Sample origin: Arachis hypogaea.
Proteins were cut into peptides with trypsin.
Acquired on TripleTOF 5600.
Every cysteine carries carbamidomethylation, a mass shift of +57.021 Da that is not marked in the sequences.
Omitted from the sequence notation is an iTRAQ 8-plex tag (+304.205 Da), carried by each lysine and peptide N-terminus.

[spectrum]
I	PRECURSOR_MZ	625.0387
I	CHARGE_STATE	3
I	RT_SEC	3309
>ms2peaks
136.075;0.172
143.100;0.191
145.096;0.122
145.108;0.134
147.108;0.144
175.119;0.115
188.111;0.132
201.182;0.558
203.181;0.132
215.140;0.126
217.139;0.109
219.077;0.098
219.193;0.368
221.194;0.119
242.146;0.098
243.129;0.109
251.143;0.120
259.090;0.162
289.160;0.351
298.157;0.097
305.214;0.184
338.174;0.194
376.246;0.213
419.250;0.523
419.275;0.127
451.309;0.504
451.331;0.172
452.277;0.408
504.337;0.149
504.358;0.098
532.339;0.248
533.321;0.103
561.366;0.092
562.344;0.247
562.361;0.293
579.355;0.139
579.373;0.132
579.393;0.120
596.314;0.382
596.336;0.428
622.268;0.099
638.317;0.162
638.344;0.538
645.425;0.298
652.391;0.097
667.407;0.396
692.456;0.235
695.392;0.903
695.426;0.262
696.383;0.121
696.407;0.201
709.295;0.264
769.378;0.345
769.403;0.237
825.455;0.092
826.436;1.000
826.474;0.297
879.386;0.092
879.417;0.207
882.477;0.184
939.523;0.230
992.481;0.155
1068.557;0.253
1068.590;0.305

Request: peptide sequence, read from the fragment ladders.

Neutral mass 1872.094 Da (precursor m/z 625.0387, 3+).

y series (read from the C-terminus; start 19.018, water plus a proton):
y1 451.309: +432.291 = K(+304.21)
y2 579.373: +128.064 = Q
y3 692.456: +113.083 = L/I
From the last y ion up to MH+: 1180.65 = a stretch that the mass alone does not identify

The b-ion series, read from the N-terminus, with a start of 1.007 (one proton):
b1 452.277: +451.270 = F with the terminal +304.21
b3 596.336: +144.059 = a gap that could be G + S
b4 695.392: +99.056 = V
b5 826.436: +131.044 = M
b6 939.523: +113.087 = L/I
b7 1068.557: +129.034 = E

Given the precursor mass, the b ion at 1068.557 and the y ion at 692.456 break bonds that are 113.10 apart: L/I

So far the sequence reads F(144.059 Da)VMLELLQK, with masses in place of the unread parts. L stands for leucine or isoleucine, which have the same mass.

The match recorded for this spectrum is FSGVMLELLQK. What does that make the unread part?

SG accounts for the 144.059 gap (calc. 144.053).
Calculated mass 1872.100 Da; observed 1872.094 Da.

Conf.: 99%
Labelled peaks:
  451.309 y1
  579.373 y2
  692.456 y3
  452.277 b1
  596.336 b3
  695.392 b4
  826.436 b5
  939.523 b6
  1068.557 b7
  561.366 y2-H2O
  562.344 y2-NH3
  667.407 a4
Apparently also in the isolation window: AFDMILGISMSDNR, charge 3, m/z 625.32; its peaks: y1 175.119, y2 289.160, b3 638.344, b4 769.378, y8 879.386, y9 992.481